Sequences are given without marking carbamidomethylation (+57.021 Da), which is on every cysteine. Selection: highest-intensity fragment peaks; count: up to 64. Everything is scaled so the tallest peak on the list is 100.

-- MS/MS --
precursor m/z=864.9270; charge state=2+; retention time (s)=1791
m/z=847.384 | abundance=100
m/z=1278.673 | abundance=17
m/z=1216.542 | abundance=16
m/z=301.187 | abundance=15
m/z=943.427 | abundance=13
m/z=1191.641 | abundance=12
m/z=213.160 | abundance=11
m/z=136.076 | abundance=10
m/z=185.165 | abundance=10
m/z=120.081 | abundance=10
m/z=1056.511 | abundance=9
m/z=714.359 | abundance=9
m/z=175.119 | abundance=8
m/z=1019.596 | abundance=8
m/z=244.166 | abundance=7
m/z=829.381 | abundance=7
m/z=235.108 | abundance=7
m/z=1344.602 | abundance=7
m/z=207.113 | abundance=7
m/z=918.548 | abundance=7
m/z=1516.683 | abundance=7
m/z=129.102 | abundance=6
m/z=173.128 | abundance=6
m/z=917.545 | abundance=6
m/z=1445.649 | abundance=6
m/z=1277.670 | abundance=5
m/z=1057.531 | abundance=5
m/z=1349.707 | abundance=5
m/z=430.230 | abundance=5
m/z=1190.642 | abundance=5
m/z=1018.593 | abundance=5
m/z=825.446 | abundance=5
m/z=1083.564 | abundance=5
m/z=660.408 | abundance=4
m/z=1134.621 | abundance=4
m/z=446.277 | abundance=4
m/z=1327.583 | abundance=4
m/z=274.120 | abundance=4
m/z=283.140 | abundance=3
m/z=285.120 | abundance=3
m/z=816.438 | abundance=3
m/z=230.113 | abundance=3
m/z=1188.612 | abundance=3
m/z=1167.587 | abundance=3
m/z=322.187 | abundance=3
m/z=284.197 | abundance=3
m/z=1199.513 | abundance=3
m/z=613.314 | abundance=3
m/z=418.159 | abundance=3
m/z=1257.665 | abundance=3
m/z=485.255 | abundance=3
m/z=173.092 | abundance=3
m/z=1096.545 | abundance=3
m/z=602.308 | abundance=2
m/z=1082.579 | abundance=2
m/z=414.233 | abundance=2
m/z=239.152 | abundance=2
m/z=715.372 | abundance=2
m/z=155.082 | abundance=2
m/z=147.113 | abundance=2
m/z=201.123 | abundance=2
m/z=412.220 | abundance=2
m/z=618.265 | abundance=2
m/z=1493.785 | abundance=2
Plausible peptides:
1) VLATQCLNDTQYFR (secure)
Modified residues: only the fixed ones
Molecular formula: C75H117N21O24S
Calculated monoisotopic mass: 1727.8301 Da
Mass error: +5.4 ppm
Bonds covered: 12 of 13
Neutral mass: 1727.839 Da
Fragment ions: 120.081 Imm-F; 136.076 Imm-Y; 175.119 y1+; 185.165 a2+; 213.160 b2+; 284.197 b3+; 322.187 y2+; 414.233 LATQ internal; 485.255 y3+; 613.314 y4+; 714.359 y5+; 829.381 y6+; 943.427 y7+; 1056.511 y8+; 1199.513 y9-NH3+; 1216.542 y9+; 1327.583 y10-NH3+; 1344.602 y10+; 1445.649 y11+; 1516.683 y12+

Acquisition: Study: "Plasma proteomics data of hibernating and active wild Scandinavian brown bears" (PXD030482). The sample is from Ursus arctos arctos. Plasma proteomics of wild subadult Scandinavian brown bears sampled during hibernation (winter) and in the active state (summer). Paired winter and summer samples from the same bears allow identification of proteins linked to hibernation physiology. EDTA plasma denatured with deoxycholate, reduced, alkylated, 50K MWCO filtration, permeate trypsin digested, StageTip desalted; nanoLC (C18, 60 min gradient) Q Exactive HF, data-dependent top-20 HCD, positive mode. Sample conditions: material: blood plasma (EDTA); extract: 50K MWCO filter permeate. Protease used: trypsin. The instrument in this experiment was Q Exactive HF; ions were fragmented by HCD.